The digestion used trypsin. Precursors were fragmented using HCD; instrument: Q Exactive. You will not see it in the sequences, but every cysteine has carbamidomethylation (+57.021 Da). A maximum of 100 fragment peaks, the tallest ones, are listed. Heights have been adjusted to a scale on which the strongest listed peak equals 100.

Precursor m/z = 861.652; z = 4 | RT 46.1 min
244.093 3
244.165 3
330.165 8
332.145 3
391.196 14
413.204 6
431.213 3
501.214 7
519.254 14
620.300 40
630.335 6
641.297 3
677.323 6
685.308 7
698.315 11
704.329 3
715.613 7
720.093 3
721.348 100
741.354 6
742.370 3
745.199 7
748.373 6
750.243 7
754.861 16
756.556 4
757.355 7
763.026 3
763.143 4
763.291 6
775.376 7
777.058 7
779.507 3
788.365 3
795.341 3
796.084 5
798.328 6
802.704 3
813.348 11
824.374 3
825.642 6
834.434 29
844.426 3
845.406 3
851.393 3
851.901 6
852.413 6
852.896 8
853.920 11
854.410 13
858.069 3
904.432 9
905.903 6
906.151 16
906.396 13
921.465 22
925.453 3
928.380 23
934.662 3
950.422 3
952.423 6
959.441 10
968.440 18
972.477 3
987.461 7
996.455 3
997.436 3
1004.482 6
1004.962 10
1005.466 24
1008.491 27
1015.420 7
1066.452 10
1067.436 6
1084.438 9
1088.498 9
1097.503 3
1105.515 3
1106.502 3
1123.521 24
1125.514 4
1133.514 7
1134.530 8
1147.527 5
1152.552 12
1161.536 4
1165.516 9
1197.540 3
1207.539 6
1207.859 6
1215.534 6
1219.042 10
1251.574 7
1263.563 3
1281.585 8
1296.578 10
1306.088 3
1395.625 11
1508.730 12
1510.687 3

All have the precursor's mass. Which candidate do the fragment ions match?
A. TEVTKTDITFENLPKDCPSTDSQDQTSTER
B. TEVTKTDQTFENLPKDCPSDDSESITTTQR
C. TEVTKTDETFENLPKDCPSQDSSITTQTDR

C, peptide TEVTKTDETFENLPKDCPSQDSSITTQTDR. How many b and y ions match? 4 for A, 4 for B and 23 for C.

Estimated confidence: 0.99
Labelled peaks:
- 721.348: y6+
- 620.300: y5+
- 834.434: y7+
- 1008.491: y9+
- 1123.521: y10+
- 1005.466: b9+
- 921.465: y8+
- 968.440: y17++
- 754.861: b13++
- 519.254: y4+
- 391.196: y3+
- 1152.552: b10+
- 1508.730: b13+
- 698.315: b12++
- 1395.625: b12+
- 1296.578: b23-H2O++
- 959.441: y17-H2O++
- 1004.962: b17++
- 1088.498: b19-NH3++
- 904.432: b8+
- 330.165: b3+
- 1134.530: b10-H2O+
- 1281.585: b11+
- 987.461: b9-H2O+
- 775.376: b7+
- 1251.574: y11+
- 501.214: int PKDC
- 413.204: b4-H2O+
- 641.297: b11++
- 244.093: int EN
- 1263.563: b11-H2O+
- 431.213: b4+
- 996.455: b17-NH3++
- 1106.502: y10-NH3+
- 1105.515: y10-H2O+
- 704.329: y6-NH3+